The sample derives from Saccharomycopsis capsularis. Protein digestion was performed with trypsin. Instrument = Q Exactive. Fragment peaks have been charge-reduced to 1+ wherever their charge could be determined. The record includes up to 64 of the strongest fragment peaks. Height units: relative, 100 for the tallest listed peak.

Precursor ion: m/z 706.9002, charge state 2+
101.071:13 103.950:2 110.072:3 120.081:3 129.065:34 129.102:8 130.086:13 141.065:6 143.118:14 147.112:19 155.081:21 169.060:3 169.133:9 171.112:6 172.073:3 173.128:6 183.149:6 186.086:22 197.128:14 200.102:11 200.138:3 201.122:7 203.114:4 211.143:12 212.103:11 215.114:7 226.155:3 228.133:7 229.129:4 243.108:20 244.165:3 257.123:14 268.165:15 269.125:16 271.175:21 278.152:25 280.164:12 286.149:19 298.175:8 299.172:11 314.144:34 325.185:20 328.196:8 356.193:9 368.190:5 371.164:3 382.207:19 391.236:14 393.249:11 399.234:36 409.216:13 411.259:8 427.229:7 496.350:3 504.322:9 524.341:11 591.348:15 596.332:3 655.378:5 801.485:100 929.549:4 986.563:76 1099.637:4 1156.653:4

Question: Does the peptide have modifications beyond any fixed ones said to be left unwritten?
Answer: No, there is none to report.

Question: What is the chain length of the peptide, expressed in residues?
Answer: It contains 15 residues.

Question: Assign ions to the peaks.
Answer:
y(1)+ 147.112
y(2)+ 278.152
y(3)+ 391.236
y(4)+ 504.322
y(5)+ 591.348
y(7)+ 801.485
y(8)+ 929.549
y(9)+ 986.563
y(10)+ 1099.637
b(2)+ 129.065
b(3)+ 200.102
b(4)+ 257.123
b(5)+ 314.144
b(6)+ 427.229
y(1)-H2O+ 129.102
y(1)-NH3+ 130.086
b(6)-H2O+ 409.216
a(2)+ 101.071
a(4)+ 229.129
a(5)+ 286.149
a(6)+ 399.234
internal GI-CO 143.118
internal GI 171.112
internal LS-CO 173.128
internal PL-CO 183.149
internal GQ 186.086
internal LS 201.122
internal PL 211.143
internal GGI 228.133
internal PLS-H2O 280.164
internal PLS 298.175
internal IGQ 299.172
internal GIGQ 356.193
internal PLSL 411.259
internal PLSLL 524.341
internal PLSLLM 655.378

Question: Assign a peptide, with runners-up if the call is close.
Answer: GAAGGIGQPLSLLMK, 99%